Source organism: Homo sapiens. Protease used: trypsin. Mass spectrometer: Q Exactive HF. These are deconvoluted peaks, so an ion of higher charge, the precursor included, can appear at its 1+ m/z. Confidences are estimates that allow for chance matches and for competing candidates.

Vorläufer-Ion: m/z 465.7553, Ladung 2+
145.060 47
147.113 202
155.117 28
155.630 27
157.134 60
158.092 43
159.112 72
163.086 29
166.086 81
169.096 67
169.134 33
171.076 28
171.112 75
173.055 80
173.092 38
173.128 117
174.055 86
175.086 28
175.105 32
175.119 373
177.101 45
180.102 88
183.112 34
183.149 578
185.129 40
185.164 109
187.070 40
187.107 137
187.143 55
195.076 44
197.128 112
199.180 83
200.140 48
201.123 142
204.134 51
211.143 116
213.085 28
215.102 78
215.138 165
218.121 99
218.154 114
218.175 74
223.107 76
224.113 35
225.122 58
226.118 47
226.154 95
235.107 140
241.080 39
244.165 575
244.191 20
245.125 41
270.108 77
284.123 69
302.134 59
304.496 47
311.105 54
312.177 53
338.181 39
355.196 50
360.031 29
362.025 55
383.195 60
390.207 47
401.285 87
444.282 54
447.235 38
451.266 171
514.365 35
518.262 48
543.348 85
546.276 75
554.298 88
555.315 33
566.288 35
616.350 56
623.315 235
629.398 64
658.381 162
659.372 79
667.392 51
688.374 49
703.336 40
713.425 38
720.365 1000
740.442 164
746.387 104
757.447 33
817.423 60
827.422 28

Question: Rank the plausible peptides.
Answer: PIPGDLYR 0.99

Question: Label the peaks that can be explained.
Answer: 158.09 = y1-NH3+, 175.12 = y1+, 183.15 = a2+, 211.14 = b2+, 270.11 = int(PGD), 338.18 = y2+, 451.27 = y3+, 566.29 = y4+, 623.32 = y5+, 703.34 = y6-NH3+, 720.37 = y6+

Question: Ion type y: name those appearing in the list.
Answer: y1, y2, y3, y4, y5 and y6.

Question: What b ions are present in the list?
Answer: b2.

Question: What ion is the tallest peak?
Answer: The peak at m/z 720.365 is the ion y6+, which here means the last 6 residues (PGDLYR), charge 1+.

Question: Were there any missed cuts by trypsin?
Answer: None.